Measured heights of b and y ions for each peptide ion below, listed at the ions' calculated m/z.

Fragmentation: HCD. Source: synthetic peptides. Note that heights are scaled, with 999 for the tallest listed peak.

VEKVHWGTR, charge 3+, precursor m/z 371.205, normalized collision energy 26
175.119 60 y1
229.118 70 b2
260.137 20 y4^2
276.167 20 y2
328.667 300 y5^2
333.188 240 y3
357.213 80 b3
378.201 130 y6^2
442.248 370 y7^2
506.770 999 y8^2
519.267 410 y4
593.341 30 b5
656.326 350 y5
755.395 210 y6

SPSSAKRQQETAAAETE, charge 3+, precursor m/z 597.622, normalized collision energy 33
148.060 999 y1
185.092 240 b2
249.108 969 y2
272.124 90 b3
359.156 40 b4
378.151 20 y3
430.193 50 b5
485.757 20 b9^2
550.278 60 b10^2
558.288 20 b6
600.802 100 b11^2
636.321 340 b12^2
671.839 729 b13^2
707.358 799 b14^2
771.879 659 b15^2
822.403 110 b16^2
842.448 20 b8
970.506 30 b9
1099.549 40 b10
1200.597 20 b11
1271.634 30 b12
1342.671 10 b13

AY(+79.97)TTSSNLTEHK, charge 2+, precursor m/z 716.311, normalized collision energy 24
147.113 170 y1
284.172 360 y2
315.074 999 b2
413.214 210 y3
416.122 629 b3
514.262 529 y4
517.169 220 b4
559.278 549 y10^2
604.201 70 b5
627.346 200 y5
643.258 70 b11^2
680.793 350 y11^2
691.233 10 b6
741.389 310 y6
805.276 70 b7
828.421 629 y7
915.453 799 y8
918.360 240 b8
1016.501 659 y9
1019.408 60 b9
1117.548 749 y10
1148.451 80 b10
1285.510 190 b11

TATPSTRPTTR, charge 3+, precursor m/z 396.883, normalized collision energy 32
173.092 320 b2
175.119 210 y1
366.212 60 y6^2
371.193 30 b4
409.728 280 y7^2
458.254 999 y8^2
474.267 160 y4
508.778 519 y9^2
544.296 230 y10^2

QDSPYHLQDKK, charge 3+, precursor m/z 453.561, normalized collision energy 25
138.108 30 y2^2
147.113 160 y1
244.093 70 b2
275.208 400 y2
316.192 40 y5^2
331.125 20 b3
364.654 20 b6^2
384.722 120 y6^2
390.235 40 y3
421.196 20 b7^2
466.253 260 y7^2
514.780 999 y8^2
518.293 60 y4
542.738 40 b9^2
558.296 500 y9^2
606.786 80 b10^2
615.809 190 y10^2
631.377 110 y5
768.436 60 y6
841.384 40 b7
931.500 10 y7

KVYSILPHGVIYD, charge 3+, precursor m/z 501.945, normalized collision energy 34
134.045 619 y1
228.171 70 b2
297.108 180 y2
469.777 210 b8^2
478.266 20 b4
498.287 999 b9^2
547.821 619 b10^2
591.350 60 b5
604.364 120 b11^2
704.434 100 b6
801.487 20 b7
938.546 20 b8
995.567 10 b9
1094.636 20 b10

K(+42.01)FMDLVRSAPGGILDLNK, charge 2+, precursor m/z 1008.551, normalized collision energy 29
147.113 200 y1
261.156 669 y2
318.181 140 b2
374.240 230 y3
489.267 210 y4
564.249 120 b4
602.351 170 y5
651.337 140 b12^2
707.879 140 b13^2
821.935 430 b15^2
923.498 150 y17^2
926.531 719 y9
1090.571 999 b9
1414.751 200 b13
1527.835 400 b14
1755.946 160 b16